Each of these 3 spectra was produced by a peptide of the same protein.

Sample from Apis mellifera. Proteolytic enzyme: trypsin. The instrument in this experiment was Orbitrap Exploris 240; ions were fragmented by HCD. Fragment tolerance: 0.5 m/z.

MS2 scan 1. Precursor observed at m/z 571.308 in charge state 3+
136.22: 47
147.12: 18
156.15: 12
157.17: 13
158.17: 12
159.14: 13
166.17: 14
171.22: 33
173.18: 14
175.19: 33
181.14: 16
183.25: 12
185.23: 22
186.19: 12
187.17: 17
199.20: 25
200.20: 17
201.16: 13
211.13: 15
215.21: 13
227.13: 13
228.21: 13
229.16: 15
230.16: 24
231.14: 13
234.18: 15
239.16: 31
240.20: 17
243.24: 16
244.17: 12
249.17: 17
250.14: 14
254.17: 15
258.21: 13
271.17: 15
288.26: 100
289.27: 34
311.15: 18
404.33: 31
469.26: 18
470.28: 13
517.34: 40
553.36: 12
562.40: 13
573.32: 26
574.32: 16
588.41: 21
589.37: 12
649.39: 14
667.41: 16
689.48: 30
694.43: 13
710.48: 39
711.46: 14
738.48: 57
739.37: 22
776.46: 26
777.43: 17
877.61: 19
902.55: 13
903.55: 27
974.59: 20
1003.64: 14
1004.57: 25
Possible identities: {"NRPTPTAPTSTALATGR": "almost certain"}
Ion assignments:
m/z 136.22: b2^2
m/z 157.17: y1-H2O
m/z 175.19: y1
m/z 215.21: y2-NH3
m/z 243.24: a2
m/z 254.17: b2-NH3
m/z 271.17: b2
m/z 404.33: y4
m/z 517.34: y5
m/z 588.41: y6
m/z 649.39: b6-H2O
m/z 667.41: b6
m/z 689.48: y7
m/z 710.48: a7
m/z 738.48: b7
m/z 739.37: b7 M+1
m/z 776.46: y8
m/z 777.43: y8 M+1
m/z 877.61: y9
m/z 974.59: y10

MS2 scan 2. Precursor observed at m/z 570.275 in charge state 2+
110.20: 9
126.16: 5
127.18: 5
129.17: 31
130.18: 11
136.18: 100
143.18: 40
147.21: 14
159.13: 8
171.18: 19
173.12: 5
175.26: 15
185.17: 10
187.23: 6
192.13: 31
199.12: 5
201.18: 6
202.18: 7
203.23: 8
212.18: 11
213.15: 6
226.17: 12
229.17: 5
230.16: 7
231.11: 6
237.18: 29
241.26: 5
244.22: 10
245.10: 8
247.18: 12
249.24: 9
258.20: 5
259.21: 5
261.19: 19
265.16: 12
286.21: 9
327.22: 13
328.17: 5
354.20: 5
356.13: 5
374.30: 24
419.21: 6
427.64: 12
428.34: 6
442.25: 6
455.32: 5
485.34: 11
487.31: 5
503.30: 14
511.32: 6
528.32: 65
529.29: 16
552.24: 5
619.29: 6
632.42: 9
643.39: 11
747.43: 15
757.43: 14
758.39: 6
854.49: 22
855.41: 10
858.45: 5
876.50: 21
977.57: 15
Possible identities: {"GLDPNDPQQR": "almost certain"}
Ion assignments:
m/z 143.18: a2
m/z 171.18: b2
m/z 175.26: y1
m/z 258.20: a3
m/z 286.21: b3
m/z 485.34: y8^2
m/z 511.32: y4-NH3
m/z 528.32: y4
m/z 529.29: y4 M+1
m/z 643.39: y5
m/z 757.43: y6
m/z 758.39: y6 M+1
m/z 854.49: y7
m/z 855.41: y7 M+1

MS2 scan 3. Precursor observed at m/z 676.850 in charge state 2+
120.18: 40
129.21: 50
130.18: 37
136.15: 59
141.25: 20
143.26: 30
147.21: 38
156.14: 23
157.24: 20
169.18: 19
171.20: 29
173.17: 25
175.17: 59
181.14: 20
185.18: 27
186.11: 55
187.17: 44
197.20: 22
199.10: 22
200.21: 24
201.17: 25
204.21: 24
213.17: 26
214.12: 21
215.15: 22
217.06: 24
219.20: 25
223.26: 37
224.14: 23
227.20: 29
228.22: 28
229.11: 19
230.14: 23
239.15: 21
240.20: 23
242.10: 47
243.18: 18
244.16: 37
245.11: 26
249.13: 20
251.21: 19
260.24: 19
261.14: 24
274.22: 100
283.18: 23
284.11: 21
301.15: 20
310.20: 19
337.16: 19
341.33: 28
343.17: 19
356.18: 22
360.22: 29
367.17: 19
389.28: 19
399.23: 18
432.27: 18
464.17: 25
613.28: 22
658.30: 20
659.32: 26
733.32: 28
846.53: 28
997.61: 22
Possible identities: {"GLAQHITENDVR": "almost certain"}
Ion assignments:
m/z 143.26: a2
m/z 171.20: b2
m/z 175.17: y1
m/z 242.10: b3
m/z 274.22: y2
m/z 367.17: y6^2
m/z 389.28: y3
m/z 733.32: y6
m/z 846.53: y7

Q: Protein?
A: RNA-binding protein 5 isoform X1 (LOC410688, A0A7M7LTC8).

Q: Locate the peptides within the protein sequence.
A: GLAQHITENDVR (186-197), NRPTPTAPTSTALATGR (503-519), GLDPNDPQQR (790-799).

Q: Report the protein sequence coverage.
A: Covered: 39 of 925 residues = 4%.